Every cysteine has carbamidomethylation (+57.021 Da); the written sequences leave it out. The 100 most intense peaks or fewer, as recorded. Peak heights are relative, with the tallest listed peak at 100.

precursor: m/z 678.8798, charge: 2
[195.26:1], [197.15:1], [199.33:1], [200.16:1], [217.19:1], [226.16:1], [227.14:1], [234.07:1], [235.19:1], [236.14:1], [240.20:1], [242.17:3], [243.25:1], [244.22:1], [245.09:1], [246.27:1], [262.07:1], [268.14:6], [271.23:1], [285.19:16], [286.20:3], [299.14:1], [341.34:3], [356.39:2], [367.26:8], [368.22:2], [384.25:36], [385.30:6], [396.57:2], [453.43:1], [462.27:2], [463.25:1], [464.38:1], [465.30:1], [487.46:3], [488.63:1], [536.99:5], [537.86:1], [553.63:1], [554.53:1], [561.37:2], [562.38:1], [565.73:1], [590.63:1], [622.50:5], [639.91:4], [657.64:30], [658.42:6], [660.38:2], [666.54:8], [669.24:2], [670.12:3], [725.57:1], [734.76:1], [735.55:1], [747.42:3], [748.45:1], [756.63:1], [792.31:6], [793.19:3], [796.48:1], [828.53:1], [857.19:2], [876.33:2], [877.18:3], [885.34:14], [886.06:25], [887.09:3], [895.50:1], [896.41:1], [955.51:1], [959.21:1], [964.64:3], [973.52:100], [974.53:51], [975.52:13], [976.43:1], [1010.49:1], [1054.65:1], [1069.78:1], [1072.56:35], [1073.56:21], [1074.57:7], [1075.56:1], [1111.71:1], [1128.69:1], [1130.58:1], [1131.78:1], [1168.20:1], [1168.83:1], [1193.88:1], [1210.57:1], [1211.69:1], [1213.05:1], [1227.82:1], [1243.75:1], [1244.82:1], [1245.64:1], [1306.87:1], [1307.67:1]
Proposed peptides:
  LK(carb)VPEWVDTVK	90%
Calculated monoisotopic mass: 1355.7449 Da | Intensity explained: 62% | Bonds covered: 5 of 10 | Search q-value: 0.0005 | Observed mass: 1355.745 Da
Annotated peaks:
747.42 y6
876.33 y7
973.52 y8
487.46 y8^2
1072.56 y9
536.99 y9^2
622.50 y10^2
285.19 b2
384.25 b3
268.14 b2-NH3
367.26 b3-NH3
368.22 b3-NH3 13C
385.30 b3 13C
748.45 y6 13C
974.53 y8 13C
1073.56 y9 13C

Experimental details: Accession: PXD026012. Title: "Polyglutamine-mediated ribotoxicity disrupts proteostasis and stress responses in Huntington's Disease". Organisms in this study: Homo sapiens and Mus musculus. The sample: method: CID, ion trap MS/MS peak list (MaxQuant). The proteins had been digested by trypsin. Low-resolution MS/MS; allow 0.5 m/z on fragment masses.